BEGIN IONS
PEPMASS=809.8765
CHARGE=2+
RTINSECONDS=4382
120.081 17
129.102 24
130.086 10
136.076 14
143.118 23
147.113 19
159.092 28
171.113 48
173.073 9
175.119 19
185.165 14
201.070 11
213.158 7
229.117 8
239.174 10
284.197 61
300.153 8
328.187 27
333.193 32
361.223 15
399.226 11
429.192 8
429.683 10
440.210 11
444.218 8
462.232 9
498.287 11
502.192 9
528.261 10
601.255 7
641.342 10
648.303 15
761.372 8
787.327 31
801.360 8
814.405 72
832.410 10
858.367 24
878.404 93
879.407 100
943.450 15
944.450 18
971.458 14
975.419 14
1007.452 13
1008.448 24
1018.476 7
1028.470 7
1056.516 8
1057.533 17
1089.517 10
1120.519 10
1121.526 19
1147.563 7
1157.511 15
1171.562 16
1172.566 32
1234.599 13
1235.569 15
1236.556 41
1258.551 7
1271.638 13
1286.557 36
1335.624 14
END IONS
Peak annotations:
814.405,y7-H2O
1286.557,b13
333.193,y2
787.327,b8
159.092,immonium W
129.102,y1-H2O
858.367,b9
147.113,y1
944.450,a10 13C
1171.562,y11-NH3
943.450,a10
1157.511,b12
648.303,y5
971.458,b10
201.070,b2-H2O
130.086,y1-NH3
832.410,y7
1089.517,y10
502.192,int. GEEW
462.232,y3
801.360,precursor-NH3++
300.153,int. EVA
444.218,y3-H2O
761.372,y6
1258.551,a13
1028.470,b11
1018.476,y9
601.255,b6
Peptide candidates:
  M[+15.9949]AT[-18.0106]EVAADALGEEWK, 0.55
  M[+15.9949]ATE[-18.0106]VAADALGEEWK, 0.30
  another sequence or form, 0.15
Positional isomers that this scan does not fully resolve.
Precursor neutral mass: 1617.738 Da

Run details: Sample: Homo sapiens. The proteins were cleaved with trypsin. Tandem mass spectra were obtained on Q Exactive HF by means of HCD fragmentation.